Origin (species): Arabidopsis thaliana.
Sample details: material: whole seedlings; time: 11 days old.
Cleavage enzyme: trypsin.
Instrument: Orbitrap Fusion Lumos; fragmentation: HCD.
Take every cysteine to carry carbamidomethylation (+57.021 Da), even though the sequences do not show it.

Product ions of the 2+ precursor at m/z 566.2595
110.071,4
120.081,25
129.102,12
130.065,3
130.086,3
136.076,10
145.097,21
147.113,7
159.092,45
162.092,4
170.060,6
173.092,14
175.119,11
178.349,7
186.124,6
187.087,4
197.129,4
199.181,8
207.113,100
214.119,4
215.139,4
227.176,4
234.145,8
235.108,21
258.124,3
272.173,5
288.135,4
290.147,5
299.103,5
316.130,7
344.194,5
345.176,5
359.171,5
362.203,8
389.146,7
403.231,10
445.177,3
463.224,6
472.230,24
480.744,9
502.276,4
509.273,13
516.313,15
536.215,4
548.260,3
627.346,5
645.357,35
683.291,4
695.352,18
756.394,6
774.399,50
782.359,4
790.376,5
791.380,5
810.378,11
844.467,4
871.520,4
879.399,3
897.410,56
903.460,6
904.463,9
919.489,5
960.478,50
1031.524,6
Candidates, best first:
* SFSDWFQSK | confident, 99%
Calculated mass: 1130.5033 Da
Precursor mass error: +1.0 ppm
Share of listed intensity explained: 45%
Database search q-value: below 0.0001
Observed mass: 1130.504 Da
Residues whose order the peaks leave open: S1-F2
Fragment assignments:
110.071,4 <none>
120.081,25 <F immonium>
129.102,12 <y1-H2O>
130.065,3 <none>
130.086,3 <y1-NH3>
136.076,10 <none>
145.097,21 <none>
147.113,7 <y1>
159.092,45 <W immonium>
162.092,4 <none>
170.060,6 <none>
173.092,14 <none>
175.119,11 <none>
178.349,7 <none>
186.124,6 <none>
187.087,4 <none>
197.129,4 <none>
199.181,8 <none>
207.113,100 <a2>
214.119,4 <none>
215.139,4 <none>
227.176,4 <none>
234.145,8 <y2>
235.108,21 <b2>
258.124,3 <none>
272.173,5 <none>
288.135,4 <none>
290.147,5 <none>
299.103,5 <none>
316.130,7 <none>
344.194,5 <y3-H2O>
345.176,5 <y3-NH3>
359.171,5 <none>
362.203,8 <y3>
389.146,7 <internal SDW>
403.231,10 <none>
445.177,3 <none>
463.224,6 <none>
472.230,24 <none>
480.744,9 <none>
502.276,4 <none>
509.273,13 <y4>
516.313,15 <none>
536.215,4 <internal FSDW>
548.260,3 <none>
627.346,5 <none>
645.357,35 <none>
683.291,4 <none>
695.352,18 <y5>
756.394,6 <none>
774.399,50 <none>
782.359,4 <none>
790.376,5 <none>
791.380,5 <none>
810.378,11 <y6>
844.467,4 <none>
871.520,4 <none>
879.399,3 <y7-H2O>
897.410,56 <y7>
903.460,6 <none>
904.463,9 <none>
919.489,5 <none>
960.478,50 <none>
1031.524,6 <none>
Probable co-eluting peptide: TAWEELIDR [z=2] - 173.092 b2, 175.119 y1, 290.147 y2, 359.171 b3, 403.231 y3, 516.313 y4, 645.357 y5, 774.399 y6, 960.478 y7, 1031.524 y8